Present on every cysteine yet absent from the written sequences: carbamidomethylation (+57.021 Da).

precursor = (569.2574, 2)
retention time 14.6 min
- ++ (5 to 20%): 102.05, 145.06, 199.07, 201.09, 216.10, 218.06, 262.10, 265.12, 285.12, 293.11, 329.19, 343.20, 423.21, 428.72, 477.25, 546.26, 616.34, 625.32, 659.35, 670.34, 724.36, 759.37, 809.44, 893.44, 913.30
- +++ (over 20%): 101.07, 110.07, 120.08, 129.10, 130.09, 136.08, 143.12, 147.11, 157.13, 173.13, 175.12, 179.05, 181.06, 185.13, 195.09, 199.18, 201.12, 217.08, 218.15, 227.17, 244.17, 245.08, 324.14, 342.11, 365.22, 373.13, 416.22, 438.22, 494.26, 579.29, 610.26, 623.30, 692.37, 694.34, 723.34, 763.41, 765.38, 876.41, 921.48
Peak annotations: y1 +K = 147.11; y2 +A = 218.15; y3 +F = 365.22; y4 +E = 494.26; y5 +E = 623.30; y6 +A = 694.34; y7 +A = 765.38; y8 +Q = 893.44; b2 +DE = 245.08; b3 +Q = 373.13; y1-18 = 129.10; y1-17 = 130.09; y2-17 = 201.12; y8-17 = 876.41; y8-18(2+) = 438.22; a2 = 217.08; imm(Q) = 101.07; imm(E) = 102.05; imm(F) = 120.08
Peptide: DEQAAEEFAK - high
Elemental formula: C48H72N12O20
Monoisotopic mass: 1136.4986 Da
Precursor mass error: +1.5 ppm
Share of listed intensity explained: 42%
Bonds covered: 8 of 9
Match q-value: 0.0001
Neutral mass: 1136.500 Da
Stretches of unproven order: D1-E2

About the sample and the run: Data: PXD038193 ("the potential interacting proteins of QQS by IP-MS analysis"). Sample species: Arabidopsis thaliana. Sample details: material: anthers; time: flower stage 12-15; genotype: wild type; extract: anti-FLAG immunoprecipitation. The protease here was trypsin. Mass spectrometer LTQ, fragmentation HCD.